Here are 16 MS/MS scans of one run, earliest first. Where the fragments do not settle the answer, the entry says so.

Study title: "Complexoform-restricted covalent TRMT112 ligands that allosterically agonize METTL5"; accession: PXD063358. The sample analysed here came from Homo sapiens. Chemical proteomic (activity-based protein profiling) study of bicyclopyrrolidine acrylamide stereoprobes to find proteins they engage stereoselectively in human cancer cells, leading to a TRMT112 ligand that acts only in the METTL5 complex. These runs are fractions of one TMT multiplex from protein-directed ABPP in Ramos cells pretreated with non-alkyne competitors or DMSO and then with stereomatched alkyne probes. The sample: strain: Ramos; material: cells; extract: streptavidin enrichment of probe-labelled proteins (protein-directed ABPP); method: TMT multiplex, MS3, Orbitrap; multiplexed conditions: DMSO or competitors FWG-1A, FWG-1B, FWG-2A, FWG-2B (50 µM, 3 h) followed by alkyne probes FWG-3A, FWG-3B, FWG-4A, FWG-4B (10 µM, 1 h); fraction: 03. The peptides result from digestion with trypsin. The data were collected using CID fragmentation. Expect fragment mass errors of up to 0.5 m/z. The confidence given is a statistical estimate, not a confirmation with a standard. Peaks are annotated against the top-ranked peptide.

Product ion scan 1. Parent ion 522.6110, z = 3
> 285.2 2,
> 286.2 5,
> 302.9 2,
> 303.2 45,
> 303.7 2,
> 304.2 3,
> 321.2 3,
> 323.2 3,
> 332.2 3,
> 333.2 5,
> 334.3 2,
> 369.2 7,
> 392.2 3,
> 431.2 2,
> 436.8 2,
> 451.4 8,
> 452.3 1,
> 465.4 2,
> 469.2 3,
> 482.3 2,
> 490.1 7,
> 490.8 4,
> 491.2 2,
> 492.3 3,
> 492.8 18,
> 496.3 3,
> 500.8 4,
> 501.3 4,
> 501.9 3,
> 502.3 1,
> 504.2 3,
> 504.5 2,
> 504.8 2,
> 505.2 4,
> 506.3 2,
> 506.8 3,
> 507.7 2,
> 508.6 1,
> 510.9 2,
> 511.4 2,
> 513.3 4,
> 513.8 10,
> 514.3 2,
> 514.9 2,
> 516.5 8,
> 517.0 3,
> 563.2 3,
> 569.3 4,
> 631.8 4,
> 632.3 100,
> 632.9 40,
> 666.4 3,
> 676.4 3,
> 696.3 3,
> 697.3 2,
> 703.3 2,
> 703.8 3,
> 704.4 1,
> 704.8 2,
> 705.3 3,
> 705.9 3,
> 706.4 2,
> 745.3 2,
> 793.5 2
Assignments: 632.3 b9++
Call: (+304.21)-EVATRATNDER
Estimated confidence: fairly high

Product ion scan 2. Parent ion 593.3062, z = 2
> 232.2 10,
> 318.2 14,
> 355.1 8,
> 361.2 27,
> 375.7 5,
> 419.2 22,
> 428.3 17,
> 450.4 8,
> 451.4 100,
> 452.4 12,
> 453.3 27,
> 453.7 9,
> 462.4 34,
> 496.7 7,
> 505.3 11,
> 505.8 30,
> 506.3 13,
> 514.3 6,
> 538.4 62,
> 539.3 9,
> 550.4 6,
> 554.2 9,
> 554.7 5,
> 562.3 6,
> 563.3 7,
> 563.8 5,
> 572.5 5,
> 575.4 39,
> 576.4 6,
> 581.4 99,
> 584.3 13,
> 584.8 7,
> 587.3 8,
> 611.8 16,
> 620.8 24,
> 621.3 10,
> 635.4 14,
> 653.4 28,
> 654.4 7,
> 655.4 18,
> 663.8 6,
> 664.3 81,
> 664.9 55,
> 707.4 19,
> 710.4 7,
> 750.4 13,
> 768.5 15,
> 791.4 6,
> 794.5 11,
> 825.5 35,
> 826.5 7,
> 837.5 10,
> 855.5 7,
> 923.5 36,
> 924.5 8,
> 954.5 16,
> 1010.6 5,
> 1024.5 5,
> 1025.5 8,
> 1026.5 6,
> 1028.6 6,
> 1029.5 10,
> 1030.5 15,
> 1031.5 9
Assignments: 581.4 b2, 825.5 b4, 361.2 y3, 954.5 b5, 584.3 parent-H2O++, 232.2 y2, 587.3 y5-H2O, 710.4 b3, 826.5 b4 isotope, 563.3 b2-H2O
Call: (+304.21)-YLEDEGR
Estimated confidence: fairly high

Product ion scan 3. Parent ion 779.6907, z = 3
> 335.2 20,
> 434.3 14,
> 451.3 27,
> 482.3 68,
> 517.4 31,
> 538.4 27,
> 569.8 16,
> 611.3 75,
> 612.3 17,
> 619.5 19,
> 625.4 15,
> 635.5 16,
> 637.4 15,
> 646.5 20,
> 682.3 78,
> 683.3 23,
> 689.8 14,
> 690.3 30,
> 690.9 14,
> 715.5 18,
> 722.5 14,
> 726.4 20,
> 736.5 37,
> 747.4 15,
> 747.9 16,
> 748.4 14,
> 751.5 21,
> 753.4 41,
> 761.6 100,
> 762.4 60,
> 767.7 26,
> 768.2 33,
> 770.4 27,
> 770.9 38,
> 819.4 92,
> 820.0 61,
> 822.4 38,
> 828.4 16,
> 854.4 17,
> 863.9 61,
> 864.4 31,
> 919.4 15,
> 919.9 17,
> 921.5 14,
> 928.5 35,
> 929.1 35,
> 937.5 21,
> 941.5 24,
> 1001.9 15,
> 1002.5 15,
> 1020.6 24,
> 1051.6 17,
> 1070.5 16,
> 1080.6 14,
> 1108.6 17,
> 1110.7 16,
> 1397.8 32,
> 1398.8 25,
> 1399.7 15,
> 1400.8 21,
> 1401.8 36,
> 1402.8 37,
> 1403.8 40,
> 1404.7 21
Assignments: 819.4 b15-H2O++, 682.3 y5, 611.3 y4, 482.3 y3, 863.9 b16++, 753.4 y6, 736.5 y13++, 928.5 b17++, 941.5 y8, 683.3 y5 isotope, 937.5 b8, 335.2 y2, 854.4 y7, 1051.6 b9, 612.3 y4 isotope, 1070.5 y9, 635.5 b4, 569.8 b10++, 828.4 b15++, 919.4 b8-H2O or b17-H2O++, 625.4 b11-H2O++, 1001.9 b18++, 722.5 b5
Call: (+304.21)-ATGTSSGANSEESTAAEFC(+57.02)R
Estimated confidence: high

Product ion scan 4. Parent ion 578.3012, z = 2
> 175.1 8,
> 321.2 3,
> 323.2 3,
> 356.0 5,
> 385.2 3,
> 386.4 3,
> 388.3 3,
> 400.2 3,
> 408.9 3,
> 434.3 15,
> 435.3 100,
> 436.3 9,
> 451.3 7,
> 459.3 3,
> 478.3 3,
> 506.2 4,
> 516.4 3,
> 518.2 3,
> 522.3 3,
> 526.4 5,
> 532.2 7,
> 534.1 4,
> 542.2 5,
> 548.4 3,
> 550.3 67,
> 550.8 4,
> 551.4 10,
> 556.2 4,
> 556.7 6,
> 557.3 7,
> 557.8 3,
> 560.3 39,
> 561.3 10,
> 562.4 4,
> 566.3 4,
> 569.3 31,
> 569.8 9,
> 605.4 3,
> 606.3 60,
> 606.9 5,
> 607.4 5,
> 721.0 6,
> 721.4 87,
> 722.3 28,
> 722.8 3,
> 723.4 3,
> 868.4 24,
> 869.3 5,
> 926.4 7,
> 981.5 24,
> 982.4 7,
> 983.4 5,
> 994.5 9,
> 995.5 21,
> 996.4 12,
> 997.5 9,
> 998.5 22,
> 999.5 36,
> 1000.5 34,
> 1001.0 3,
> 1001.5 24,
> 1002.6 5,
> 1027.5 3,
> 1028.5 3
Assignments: 435.3 y3, 721.4 b4, 550.3 y4, 606.3 b3, 569.3 parent-H2O++, 981.5 b6, 868.4 b5, 434.3 b1, 436.3 y3 isotope, 175.1 y1, 982.4 b6 isotope, 532.2 y4-H2O, 869.3 b5 isotope
Call: (+304.21)-EGDDFLR
Estimated confidence: high

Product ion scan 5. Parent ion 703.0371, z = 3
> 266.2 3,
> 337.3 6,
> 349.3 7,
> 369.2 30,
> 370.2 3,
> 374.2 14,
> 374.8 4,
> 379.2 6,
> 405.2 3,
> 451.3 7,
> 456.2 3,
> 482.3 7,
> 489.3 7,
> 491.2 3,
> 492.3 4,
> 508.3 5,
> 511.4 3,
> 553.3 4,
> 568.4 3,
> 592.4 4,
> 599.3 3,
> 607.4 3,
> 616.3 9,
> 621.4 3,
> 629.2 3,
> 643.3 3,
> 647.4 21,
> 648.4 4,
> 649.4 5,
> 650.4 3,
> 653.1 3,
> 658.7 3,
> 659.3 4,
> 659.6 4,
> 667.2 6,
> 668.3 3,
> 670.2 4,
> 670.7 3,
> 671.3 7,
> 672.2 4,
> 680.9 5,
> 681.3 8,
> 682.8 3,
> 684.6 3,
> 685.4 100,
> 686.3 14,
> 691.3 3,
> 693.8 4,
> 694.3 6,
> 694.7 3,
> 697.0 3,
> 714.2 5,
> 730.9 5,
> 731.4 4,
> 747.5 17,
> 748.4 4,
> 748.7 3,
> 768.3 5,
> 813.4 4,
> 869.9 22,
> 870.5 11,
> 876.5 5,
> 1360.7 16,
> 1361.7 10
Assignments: 369.2 y3, 869.9 b13++, 647.4 b3, 747.5 y7, 1360.7 b9, 374.2 y7++, 1361.7 b9 isotope, 616.3 b8++, 482.3 y4, 730.9 y13++, 876.5 y8, 680.9 b9++, 648.4 b3 isotope, 813.4 b12++, 748.4 y7 isotope, 553.3 y5, 370.2 y3 isotope, 405.2 a1
Call: (+304.21)-QTLPEDNEEPPALPPR
Estimated confidence: high

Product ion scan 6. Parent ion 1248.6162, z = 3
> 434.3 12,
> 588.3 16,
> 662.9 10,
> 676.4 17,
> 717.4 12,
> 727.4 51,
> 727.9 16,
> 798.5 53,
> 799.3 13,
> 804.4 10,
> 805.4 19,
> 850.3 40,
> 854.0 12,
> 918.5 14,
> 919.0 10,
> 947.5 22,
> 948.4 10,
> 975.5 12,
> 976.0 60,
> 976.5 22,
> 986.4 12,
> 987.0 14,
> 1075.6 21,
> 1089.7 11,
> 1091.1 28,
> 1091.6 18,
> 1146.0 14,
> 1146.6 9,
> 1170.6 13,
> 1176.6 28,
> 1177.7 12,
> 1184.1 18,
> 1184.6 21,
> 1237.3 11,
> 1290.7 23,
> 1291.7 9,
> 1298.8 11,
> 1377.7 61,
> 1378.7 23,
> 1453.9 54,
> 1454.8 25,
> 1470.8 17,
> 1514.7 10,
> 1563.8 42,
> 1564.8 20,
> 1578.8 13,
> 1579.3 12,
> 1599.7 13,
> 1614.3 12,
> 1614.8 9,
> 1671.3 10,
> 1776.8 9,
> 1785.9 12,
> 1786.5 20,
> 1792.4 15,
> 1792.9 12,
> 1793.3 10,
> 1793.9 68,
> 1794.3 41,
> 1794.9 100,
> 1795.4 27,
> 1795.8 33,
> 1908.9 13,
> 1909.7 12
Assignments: 1793.9 y15, 1377.7 y12, 976.0 b12++, 1453.9 b7, 727.4 b7++, 1563.8 y13, 1091.1 b14++, 1176.6 y10, 1454.8 b7 isotope, 1290.7 y11, 1378.7 y12 isotope, 947.5 y8, 1075.6 y9, 1184.6 b15++, 1564.8 y13 isotope, 805.4 b4, 676.4 b3, 588.3 y5, 918.5 b11++, 1146.0 y20++, 1908.9 y16, 1599.7 y25++, 1578.8 b22++, 717.4 y6, 1909.7 y16 isotope, 1614.3 b23++, 434.3 b1, 1177.7 y10 isotope, 854.0 b10++, 662.9 b6++, 804.4 b9++, 948.4 y8 isotope, 1291.7 y11 isotope
Call: (+304.21)-EIEESK(+304.21)EPGVEDTEWSNTQTEEAIQTR
Estimated confidence: high

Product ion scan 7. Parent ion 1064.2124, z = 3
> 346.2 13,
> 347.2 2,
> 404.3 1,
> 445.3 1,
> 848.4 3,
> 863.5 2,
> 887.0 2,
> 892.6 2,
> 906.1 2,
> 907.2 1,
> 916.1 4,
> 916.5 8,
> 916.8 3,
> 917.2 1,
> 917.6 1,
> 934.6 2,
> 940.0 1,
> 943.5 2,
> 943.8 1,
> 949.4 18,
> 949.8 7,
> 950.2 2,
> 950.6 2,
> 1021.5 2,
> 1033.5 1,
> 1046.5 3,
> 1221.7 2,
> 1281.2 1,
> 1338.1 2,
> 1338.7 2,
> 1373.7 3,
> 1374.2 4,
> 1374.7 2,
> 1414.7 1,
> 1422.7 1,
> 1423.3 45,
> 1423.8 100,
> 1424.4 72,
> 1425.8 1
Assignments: 1423.3 b23++, 949.4 b23+++, 346.2 y3, 1046.5 y7-NH3, 848.4 y13++, 1373.7 b22++, 1021.5 b18++
Call: (+304.21)-VAPAPAAADAEVEQTDAESK(+304.21)DAVPTE
Estimated confidence: low

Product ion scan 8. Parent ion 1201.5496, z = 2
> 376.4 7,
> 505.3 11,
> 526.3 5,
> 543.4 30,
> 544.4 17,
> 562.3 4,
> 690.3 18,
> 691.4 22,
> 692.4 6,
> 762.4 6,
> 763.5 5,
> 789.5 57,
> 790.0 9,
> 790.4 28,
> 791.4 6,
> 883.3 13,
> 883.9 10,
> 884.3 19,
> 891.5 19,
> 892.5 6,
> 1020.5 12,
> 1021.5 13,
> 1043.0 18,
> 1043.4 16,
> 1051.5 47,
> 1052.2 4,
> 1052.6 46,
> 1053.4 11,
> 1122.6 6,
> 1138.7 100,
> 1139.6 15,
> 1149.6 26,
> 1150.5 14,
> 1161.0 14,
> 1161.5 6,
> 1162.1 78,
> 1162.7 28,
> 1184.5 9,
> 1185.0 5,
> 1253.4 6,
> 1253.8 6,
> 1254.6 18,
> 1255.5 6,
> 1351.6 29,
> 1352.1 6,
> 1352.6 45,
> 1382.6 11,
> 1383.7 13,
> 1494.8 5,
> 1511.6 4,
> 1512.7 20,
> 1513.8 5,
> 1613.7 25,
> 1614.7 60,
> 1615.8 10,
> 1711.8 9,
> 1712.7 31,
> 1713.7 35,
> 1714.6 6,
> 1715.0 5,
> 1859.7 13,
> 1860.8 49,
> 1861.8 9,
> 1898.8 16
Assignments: 789.5 y7, 1051.5 y9, 1713.7 b13 isotope, 1712.7 b13, 543.4 y5, 1351.6 b10, 1149.6 b8, 1613.7 b12, 691.4 b4, 891.5 b6, 690.3 y6, 1150.5 b8 isotope, 1859.7 b14, 1020.5 b7, 1382.6 y12, 505.3 b2, 1711.8 y15, 376.4 b1, 692.4 b4 isotope, 1253.8 y11, 762.4 b5, 892.5 b6 isotope, 1494.8 y13-NH3, 562.3 b3, 1511.6 y13
Call: (+304.21)-AEGEAEEESDFDVFPSSPR
Estimated confidence: high

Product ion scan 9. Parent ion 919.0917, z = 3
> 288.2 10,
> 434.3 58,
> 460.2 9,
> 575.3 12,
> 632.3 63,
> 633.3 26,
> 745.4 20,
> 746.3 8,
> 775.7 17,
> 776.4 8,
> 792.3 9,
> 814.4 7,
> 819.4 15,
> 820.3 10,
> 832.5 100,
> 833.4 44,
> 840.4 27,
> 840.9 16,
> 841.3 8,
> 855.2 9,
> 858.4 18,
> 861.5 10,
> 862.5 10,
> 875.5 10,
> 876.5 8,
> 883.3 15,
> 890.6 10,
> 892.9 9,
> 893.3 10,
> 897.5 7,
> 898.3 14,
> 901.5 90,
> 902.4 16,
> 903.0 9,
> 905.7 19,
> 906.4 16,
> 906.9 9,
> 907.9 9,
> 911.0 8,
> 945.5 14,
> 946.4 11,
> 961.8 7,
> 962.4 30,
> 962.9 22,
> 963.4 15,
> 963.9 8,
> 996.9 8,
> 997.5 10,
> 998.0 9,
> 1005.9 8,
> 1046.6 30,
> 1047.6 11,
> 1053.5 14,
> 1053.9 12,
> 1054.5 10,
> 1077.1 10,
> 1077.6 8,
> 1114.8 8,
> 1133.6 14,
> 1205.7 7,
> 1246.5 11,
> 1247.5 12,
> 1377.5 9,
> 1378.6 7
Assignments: 832.5 y8, 901.5 b5-NH3, 632.3 y6, 434.3 b1, 833.4 y8 isotope, 962.4 b13++, 1046.6 b6, 840.4 b11++, 633.3 y6 isotope, 745.4 y7, 902.4 b5-NH3 isotope, 819.4 b4, 1053.5 b15-H2O++, 1133.6 b7, 945.5 y9, 575.3 y5, 1047.6 b6 isotope, 946.4 y9 isotope, 820.3 b4 isotope, 288.2 y2, 460.2 y4, 746.3 y7 isotope, 1005.9 b14++, 996.9 b14-H2O++, 814.4 y8-H2O, 1205.7 y11
Call: (+304.21)-EPC(+57.02)QVQSC(+57.02)QEEMISLGDGDIR
Estimated confidence: high

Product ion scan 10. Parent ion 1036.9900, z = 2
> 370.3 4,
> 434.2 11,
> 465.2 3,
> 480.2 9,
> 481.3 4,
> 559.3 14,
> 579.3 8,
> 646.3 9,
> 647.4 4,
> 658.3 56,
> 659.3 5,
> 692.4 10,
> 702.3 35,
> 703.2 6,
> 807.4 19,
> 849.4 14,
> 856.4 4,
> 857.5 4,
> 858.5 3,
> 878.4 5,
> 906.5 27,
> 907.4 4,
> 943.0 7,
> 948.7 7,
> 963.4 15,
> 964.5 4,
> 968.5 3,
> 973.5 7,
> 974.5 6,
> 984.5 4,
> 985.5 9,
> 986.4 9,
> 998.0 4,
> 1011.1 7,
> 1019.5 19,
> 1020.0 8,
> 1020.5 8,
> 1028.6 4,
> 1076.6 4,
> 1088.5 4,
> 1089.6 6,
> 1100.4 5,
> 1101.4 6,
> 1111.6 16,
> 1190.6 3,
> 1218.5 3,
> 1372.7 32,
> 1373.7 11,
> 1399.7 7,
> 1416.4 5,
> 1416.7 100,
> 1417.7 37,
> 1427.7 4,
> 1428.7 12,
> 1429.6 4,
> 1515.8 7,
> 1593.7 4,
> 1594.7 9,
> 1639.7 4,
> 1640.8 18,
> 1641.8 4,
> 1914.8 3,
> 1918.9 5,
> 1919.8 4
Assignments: 434.2 b1, 480.2 y4, 985.5 y9, 646.3 b3, 973.5 b6, 1100.4 y10, 647.4 b3 isotope, 1088.5 b7, 856.4 y8, 1427.7 y13, 1639.7 y15, 1593.7 b12, 968.5 y9-NH3
Call: (+304.21)-EPDLVDDEGFGDGFTR
Estimated confidence: fairly high

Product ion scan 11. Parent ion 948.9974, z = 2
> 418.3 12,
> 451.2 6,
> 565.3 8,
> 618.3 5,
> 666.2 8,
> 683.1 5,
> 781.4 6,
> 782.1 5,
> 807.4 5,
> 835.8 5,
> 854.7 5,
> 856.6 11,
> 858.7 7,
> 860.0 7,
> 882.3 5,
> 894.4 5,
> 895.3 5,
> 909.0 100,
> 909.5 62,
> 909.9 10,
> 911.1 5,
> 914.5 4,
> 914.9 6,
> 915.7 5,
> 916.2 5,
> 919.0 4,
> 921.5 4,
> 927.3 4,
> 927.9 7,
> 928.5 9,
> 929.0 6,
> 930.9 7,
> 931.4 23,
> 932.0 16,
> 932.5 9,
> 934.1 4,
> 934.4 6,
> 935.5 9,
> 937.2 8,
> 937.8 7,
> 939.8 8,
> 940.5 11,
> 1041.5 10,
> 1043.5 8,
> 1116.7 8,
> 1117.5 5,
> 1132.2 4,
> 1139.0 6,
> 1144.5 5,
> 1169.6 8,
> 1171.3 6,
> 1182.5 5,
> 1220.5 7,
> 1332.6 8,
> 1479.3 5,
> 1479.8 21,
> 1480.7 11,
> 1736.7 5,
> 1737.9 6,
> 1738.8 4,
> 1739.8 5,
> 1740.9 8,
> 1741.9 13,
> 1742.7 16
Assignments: 1479.8 y11, 418.3 b1, 1480.7 y11 isotope, 856.6 b4, 1041.5 y8, 1116.7 b6, 1332.6 y10, 1169.6 y9, 565.3 b2, 781.4 y6, 618.3 y5, 894.4 y7
Call: (+304.21)-IFYQFLYNNNTR
Estimated confidence: fairly high

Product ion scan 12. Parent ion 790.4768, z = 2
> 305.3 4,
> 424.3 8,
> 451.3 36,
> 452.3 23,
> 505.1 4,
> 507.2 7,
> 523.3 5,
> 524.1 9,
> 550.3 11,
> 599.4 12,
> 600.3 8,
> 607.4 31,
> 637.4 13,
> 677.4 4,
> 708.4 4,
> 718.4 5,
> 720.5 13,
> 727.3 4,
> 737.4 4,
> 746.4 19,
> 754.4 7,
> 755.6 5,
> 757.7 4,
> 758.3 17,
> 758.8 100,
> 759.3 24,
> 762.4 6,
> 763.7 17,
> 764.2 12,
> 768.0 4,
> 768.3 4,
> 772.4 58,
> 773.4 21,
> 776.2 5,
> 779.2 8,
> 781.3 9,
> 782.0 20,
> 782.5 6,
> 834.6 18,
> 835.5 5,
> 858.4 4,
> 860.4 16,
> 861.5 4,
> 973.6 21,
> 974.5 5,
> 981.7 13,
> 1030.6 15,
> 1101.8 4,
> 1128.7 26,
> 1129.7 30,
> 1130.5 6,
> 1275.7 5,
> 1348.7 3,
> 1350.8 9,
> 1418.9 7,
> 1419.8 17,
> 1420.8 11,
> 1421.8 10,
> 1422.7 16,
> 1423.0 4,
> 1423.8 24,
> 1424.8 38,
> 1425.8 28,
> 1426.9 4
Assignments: 451.3 y1, 607.4 y3, 1129.7 b7, 1128.7 y7, 452.3 b1, 973.6 b5, 746.4 b3, 834.6 y5, 860.4 b4, 1030.6 b6, 981.7 y6, 720.5 y4, 599.4 b2, 550.3 y2, 781.3 parent-H2O++, 424.3 a1, 1130.5 b7 isotope, 718.4 a3, 974.5 b5 isotope, 835.5 y5 isotope, 861.5 b4 isotope
Call: (+304.21)-FFFNLGVK(+304.21)
Estimated confidence: high

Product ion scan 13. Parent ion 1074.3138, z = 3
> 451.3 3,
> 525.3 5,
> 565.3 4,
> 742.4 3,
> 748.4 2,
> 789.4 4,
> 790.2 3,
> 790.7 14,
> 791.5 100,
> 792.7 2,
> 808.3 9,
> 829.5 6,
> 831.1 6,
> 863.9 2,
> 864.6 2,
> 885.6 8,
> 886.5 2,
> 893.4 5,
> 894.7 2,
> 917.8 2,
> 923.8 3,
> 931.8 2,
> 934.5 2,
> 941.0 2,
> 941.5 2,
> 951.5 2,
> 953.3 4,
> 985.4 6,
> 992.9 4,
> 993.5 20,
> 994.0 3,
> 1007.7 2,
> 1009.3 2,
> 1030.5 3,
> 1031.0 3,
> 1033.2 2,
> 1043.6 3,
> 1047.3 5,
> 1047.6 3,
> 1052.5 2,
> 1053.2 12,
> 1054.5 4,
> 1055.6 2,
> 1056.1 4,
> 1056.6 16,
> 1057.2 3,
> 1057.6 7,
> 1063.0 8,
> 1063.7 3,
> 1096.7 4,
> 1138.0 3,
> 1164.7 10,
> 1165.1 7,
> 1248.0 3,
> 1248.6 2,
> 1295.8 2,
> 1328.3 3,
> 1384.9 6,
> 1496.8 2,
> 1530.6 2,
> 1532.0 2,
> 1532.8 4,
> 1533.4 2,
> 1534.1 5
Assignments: 993.5 y19+++, 1164.7 b16++, 1384.9 y17++, 893.4 y5, 1096.7 b7, 451.3 y1, 941.0 y12++
Call: (+42.01)-SLPLNPK(+304.21)PFLNGLTGK(+304.21)PVM(+15.99)VK(+304.21)
Estimated confidence: fairly high

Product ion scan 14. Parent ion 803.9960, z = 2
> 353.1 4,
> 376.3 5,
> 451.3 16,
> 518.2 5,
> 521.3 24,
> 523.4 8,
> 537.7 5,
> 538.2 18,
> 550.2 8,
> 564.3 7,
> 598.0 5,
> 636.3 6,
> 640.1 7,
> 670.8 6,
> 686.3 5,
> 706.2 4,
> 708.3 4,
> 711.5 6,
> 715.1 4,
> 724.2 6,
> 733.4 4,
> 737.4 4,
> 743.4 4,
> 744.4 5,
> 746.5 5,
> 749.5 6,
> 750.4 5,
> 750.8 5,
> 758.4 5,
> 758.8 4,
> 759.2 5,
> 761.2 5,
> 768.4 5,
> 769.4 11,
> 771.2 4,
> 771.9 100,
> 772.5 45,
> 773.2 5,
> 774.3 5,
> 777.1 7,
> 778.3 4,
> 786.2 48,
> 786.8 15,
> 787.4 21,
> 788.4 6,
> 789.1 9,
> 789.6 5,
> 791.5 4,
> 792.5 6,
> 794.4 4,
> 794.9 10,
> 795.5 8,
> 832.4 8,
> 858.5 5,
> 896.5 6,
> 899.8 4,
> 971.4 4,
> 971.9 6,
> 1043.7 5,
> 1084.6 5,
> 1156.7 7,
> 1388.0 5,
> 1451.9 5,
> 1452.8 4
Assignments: 451.3 y1, 794.9 parent-H2O++, 523.4 b2, 1156.7 b7, 564.3 y2, 636.3 b3, 711.5 y3, 749.5 b4, 896.5 b5, 858.5 y4, 376.3 b1, 1043.7 b6, 1084.6 y6
Call: (+304.21)-AFLLM(+15.99)FIK(+304.21)
Estimated confidence: fairly high

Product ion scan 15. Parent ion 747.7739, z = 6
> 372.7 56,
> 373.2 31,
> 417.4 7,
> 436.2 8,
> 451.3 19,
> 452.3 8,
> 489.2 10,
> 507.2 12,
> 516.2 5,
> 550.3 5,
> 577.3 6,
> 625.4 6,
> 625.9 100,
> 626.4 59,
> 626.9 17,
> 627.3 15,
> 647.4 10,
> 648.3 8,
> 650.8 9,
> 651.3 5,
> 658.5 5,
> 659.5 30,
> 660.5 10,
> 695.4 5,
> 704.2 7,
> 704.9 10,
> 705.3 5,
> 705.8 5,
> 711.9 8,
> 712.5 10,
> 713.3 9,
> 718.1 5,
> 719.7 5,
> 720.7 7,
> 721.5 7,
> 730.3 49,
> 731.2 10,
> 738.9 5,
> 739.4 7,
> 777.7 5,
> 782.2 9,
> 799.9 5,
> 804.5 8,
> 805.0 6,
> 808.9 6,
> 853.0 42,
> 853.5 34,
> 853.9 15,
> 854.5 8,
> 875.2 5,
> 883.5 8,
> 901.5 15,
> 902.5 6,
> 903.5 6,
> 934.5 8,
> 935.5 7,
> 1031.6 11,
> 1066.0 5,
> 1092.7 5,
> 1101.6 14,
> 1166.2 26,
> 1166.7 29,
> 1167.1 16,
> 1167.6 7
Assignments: 625.9 y9++, 372.7 y4++, 853.0 b10++, 659.5 b3, 1166.7 b16++, 451.3 y1, 901.5 b11++, 1031.6 b6, 647.4 y3, 704.9 y11++, 660.5 b3 isotope, 452.3 y1 isotope, 550.3 y2
Call: (+304.21)-LLQPFQPGSK(+304.21)PPFLATPPLPPLQSAPPPSQPPVK(+304.21)
Estimated confidence: fairly high

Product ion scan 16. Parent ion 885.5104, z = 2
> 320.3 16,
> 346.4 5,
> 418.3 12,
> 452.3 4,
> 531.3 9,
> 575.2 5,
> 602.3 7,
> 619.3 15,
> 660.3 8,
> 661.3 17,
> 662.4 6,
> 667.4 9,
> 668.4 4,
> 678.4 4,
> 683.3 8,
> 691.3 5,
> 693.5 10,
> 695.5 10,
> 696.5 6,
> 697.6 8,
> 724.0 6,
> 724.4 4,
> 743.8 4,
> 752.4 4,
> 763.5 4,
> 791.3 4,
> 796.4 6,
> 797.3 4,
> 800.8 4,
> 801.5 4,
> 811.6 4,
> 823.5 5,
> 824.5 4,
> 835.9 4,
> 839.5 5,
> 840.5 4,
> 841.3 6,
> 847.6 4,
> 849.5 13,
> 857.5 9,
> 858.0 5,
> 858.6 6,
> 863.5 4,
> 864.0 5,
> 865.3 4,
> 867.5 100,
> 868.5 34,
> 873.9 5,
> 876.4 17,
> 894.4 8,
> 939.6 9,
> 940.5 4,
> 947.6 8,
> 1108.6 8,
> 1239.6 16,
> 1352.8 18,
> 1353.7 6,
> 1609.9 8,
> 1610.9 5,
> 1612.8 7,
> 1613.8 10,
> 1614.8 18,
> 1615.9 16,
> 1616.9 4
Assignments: 1352.8 y12, 1239.6 y11, 418.3 b1, 531.3 b2, 947.6 b6, 1108.6 y10, 894.4 y8, 1353.7 y12 isotope, 662.4 b3, 575.2 y5, 823.5 y7, 763.5 b4
Call: (+304.21)-LIMTLAFTTLGER
Estimated confidence: high